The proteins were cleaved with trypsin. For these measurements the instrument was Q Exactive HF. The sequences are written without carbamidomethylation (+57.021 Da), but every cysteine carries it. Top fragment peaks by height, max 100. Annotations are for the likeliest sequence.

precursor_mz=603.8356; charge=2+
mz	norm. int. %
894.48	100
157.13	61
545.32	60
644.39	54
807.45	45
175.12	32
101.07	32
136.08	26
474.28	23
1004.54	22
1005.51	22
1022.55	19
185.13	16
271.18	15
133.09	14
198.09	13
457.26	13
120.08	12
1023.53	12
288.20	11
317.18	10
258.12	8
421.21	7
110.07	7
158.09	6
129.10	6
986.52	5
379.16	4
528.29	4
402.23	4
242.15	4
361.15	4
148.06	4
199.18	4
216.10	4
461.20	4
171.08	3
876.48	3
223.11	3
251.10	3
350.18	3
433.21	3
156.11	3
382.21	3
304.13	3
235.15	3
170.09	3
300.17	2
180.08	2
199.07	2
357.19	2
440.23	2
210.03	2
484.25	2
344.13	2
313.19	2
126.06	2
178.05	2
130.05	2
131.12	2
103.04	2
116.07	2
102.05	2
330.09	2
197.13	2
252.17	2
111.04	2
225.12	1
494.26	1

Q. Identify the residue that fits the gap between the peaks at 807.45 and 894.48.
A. The residue matching the gap of 87.03 is serine (S), residue mass 87.03.

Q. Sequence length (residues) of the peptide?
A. The peptide is 10 residues long.

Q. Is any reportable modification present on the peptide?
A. No reportable modification.

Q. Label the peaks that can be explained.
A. 175.12 is y1; 288.20 is y2; 474.28 is y3; 545.32 is y4; 644.39 is y5; 807.45 is y6; 894.48 is y7; 1022.55 is y8; 185.13 is b2; 313.19 is b3; 158.09 is y1-NH3; 271.18 is y2-NH3; 457.26 is y3-NH3; 528.29 is y4-NH3; 876.48 is y7-H2O; 1004.54 is y8-H2O; 1005.51 is y8-NH3; 382.21 is b4-H2O; 157.13 is a2; 198.09 is int QS-H2O; 216.10 is int QS; 223.11 is int SY-CO; 242.15 is int LQ; 251.10 is int SY; 258.12 is int AW; 300.17 is int WL; 357.19 is int VAW; 361.15 is int QSY-H2O; 379.16 is int QSY; 421.21 is int SYVA; 101.07 is Q immonium; 136.08 is Y immonium

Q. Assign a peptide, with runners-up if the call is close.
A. {"ALQSYVAWLR": "high"}

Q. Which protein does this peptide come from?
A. Myb-binding protein 1A (Mybbp1a, Q7TPV4), residues 400 to 409.

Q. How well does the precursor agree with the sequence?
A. The computed m/z is 603.8351; the error is therefore +0.8 ppm.

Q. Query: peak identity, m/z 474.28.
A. The peak at m/z 474.28 is assigned to y3, which represents the last 3 residues (WLR), charge 1+.

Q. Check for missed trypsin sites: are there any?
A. None were missed.